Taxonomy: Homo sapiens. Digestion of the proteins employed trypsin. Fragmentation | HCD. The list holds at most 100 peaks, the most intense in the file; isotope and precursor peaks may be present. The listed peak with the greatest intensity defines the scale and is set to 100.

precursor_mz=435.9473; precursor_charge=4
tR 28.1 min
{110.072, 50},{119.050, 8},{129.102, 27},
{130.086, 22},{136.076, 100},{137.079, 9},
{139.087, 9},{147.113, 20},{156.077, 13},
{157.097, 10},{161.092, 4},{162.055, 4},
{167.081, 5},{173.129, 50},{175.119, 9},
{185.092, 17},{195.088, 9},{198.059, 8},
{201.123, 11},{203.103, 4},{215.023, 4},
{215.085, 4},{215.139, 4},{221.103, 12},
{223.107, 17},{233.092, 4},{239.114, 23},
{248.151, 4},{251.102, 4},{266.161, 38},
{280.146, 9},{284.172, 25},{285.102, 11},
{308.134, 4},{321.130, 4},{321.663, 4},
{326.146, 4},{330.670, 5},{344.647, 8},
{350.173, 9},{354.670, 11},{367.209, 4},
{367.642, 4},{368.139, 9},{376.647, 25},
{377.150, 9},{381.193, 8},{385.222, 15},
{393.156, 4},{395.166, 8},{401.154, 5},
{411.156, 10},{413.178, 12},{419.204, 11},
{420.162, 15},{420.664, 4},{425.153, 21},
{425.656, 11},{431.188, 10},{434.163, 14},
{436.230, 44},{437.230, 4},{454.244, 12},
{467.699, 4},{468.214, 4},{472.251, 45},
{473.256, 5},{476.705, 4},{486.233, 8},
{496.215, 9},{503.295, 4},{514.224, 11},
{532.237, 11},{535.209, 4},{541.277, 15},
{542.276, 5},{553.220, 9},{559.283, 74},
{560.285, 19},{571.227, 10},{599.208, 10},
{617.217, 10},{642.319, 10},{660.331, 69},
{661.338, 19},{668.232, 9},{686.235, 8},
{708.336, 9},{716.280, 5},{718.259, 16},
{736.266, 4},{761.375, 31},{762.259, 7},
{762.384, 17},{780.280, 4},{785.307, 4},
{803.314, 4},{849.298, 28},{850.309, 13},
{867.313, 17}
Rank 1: MM(ox)HGGSYSLTTSSTHK
Assignment confidence: 0.55
Could also be: M(ox)MHGGSYSLTTSSTHK (0.40)
Protein match: Ras-related protein Rab-40B (RAB40B, Q12829)
Position in protein: 235-250
Measured neutral mass: 1739.760 Da
Marked peaks under the best match: 136.076 imm(Y), 559.283 y5, 660.331 y6, 110.072 imm(H), 173.129 int SL-CO, 472.251 y4, 266.161 y2-H2O, 761.375 y7, 849.298 b8-H2O, 129.102 y1-H2O, 284.172 y2, 239.114 int TH, 130.086 y1-NH3, 425.153 b8-H2O^2, 147.113 y1, 560.285 y5 isotope, 661.338 y6 isotope, 223.107 int SY-CO, 762.384 y7 isotope, 185.092 int TT-H2O, 867.313 b8, 385.222 y3, 541.277 y5-H2O, 434.163 b8^2, 850.309 b8-H2O isotope, 454.244 y4-H2O, 221.103 int TH-H2O, 413.178 int SSTH, 425.656 b8-H2O^2 isotope, 201.123 int SL, 285.102 int M(ox)H, 642.319 y6-H2O, 599.208 b6-H2O, 617.217 b6, 553.220 b6-CH4SO, 195.088 int HG, 280.146 y5^2, 137.079 imm(Y) isotope, 381.193 y7^2, 330.670 y6^2, 473.256 y4 isotope, 542.276 y5-H2O isotope, 716.280 b7-CH4SO, 215.139 int LT, 251.102 int SY, 803.314 b8-CH4SO, 203.103 int TT, 326.146 int STH, 780.280 b7, 215.085 b2-CH4SO, 308.134 int STH-H2O, 233.092 int SY-H2O, 321.663 y6-H2O^2, 367.209 y3-H2O